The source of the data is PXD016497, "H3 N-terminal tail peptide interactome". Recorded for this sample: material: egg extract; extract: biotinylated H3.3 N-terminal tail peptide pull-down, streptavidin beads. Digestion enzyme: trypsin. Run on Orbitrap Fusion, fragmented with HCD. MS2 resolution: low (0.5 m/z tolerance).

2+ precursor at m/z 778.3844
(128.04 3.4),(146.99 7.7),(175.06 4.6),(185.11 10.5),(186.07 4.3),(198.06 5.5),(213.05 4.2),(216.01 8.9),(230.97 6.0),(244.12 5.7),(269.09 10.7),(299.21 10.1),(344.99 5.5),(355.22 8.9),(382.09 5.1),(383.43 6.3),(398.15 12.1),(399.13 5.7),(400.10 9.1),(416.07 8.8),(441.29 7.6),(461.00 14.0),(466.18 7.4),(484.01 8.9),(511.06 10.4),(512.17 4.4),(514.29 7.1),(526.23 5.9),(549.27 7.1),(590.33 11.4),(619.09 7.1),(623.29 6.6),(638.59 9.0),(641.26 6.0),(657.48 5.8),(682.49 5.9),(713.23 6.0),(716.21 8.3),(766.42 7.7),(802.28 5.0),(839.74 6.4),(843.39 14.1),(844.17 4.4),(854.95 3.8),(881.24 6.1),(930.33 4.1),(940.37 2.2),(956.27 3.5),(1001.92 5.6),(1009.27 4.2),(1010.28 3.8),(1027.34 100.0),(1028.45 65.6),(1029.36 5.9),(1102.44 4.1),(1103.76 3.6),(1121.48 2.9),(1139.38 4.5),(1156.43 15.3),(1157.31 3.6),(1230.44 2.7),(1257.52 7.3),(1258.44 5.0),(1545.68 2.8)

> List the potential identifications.
IANTEPSGPVEAQDK
Reliability: very strong, 99%

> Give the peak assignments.
146.99 [y1], 185.11 [b2], 244.12 [y2-H2O], 299.21 [b3], 382.09 [b4-H2O], 400.10 [b4], 461.00 [y4], 511.06 [b5-H2O], 514.29 [y10 2+], 590.33 [y5], 713.23 [b7], 843.39 [y8], 930.33 [y9], 1009.27 [y10-H2O], 1027.34 [y10], 1028.45 [y10 13C], 1139.38 [y11-NH3], 1156.43 [y11], 1157.31 [y11 13C], 1257.52 [y12], 1258.44 [y12 13C]